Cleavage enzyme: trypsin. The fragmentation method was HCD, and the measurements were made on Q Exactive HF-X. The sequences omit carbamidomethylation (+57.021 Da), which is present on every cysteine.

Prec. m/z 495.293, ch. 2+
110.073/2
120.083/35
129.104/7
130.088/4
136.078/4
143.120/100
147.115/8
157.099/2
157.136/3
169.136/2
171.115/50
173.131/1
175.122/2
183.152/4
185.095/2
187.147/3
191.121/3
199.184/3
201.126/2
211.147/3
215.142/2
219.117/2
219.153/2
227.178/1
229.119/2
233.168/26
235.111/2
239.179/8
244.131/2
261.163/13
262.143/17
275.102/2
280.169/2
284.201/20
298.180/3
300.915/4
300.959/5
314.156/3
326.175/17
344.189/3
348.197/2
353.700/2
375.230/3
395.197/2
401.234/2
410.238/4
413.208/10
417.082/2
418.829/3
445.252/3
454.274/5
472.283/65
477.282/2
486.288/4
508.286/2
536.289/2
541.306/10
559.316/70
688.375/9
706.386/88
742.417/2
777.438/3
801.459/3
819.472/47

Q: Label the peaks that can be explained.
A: [(147.115, "y1"), (262.143, "y2"), (375.230, "y3"), (472.283, "y4"), (559.316, "y5"), (706.386, "y6"), (353.700, "y6 2+"), (819.472, "y7"), (410.238, "y7 2+"), (171.115, "b2"), (284.201, "b3"), (129.104, "y1-H2O"), (130.088, "y1-NH3"), (244.131, "y2-H2O"), (454.274, "y4-H2O"), (541.306, "y5-H2O"), (688.375, "y6-H2O"), (801.459, "y7-H2O"), (401.234, "y7-H2O 2+"), (143.120, "a2"), (486.288, "p-H2O 2+"), (157.099, "internal SP-CO"), (183.152, "internal PL-CO"), (185.095, "internal SP"), (199.184, "internal LL-CO"), (201.126, "internal LD-CO"), (211.147, "internal PL"), (227.178, "internal LL"), (229.119, "internal LD"), (233.168, "internal LF-CO"), (235.111, "internal FS"), (261.163, "internal LF"), (280.169, "internal SPL-H2O"), (298.180, "internal SPL"), (326.175, "internal PLD"), (348.197, "internal LFS"), (413.208, "internal SPLD"), (445.252, "internal LFSP"), (120.083, "imm. F")]

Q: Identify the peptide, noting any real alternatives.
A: {"GLLFSPLDK": "almost certain, 99%"}

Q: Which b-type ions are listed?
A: b2 and b3.

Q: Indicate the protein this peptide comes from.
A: Class A sortase (RAK27_02990, A0AAW9JVV5, Carnobacterium maltaromaticum), residues 150 to 158.

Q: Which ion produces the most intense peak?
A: The ion at m/z 143.120 is a2, corresponding to the first 2 residues (GL), charge 1+, minus CO.